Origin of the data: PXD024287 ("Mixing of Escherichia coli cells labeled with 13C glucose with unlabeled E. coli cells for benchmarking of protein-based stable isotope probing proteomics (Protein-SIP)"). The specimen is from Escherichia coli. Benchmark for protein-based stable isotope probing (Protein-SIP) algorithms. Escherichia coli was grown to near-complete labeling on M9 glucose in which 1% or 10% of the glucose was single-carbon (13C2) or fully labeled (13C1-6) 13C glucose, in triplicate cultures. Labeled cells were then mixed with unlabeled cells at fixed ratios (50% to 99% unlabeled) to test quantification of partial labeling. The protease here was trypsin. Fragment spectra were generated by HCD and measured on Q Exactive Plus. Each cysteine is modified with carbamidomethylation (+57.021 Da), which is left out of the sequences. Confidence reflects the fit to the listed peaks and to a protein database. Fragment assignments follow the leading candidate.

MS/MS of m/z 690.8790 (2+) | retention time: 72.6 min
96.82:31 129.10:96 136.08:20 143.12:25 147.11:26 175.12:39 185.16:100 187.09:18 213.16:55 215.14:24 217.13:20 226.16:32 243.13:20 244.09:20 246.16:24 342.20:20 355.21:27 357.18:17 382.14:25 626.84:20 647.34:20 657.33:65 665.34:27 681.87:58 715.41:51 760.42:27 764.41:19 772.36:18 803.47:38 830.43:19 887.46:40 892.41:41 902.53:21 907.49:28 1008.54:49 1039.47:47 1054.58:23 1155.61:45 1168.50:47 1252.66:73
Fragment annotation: 175.12: y1, 647.34: y5, 760.42: y6, 907.49: y7, 1008.54: y8, 1155.61: y9, 1252.66: y10, 626.84: y10^2+, 226.16: b2, 355.21: b3-H2O, 681.87: precursor-H2O^2+
Best match: KPFTFILETER
Posterior probability: 99%
Elemental formula: C65H101N15O18
Theoretical neutral mass: 1379.7449 Da
Precursor mass error: -1.1 ppm
Bond coverage: 7 of 10
Species: Escherichia coli
Order taken from the database: L7-E10
Another precursor seems to contribute: YAM[+15.9949]IGDPTGALTR/2 at m/z 691.34, with 382.14: b3, 715.41: y7, 830.43: y8, 887.46: y9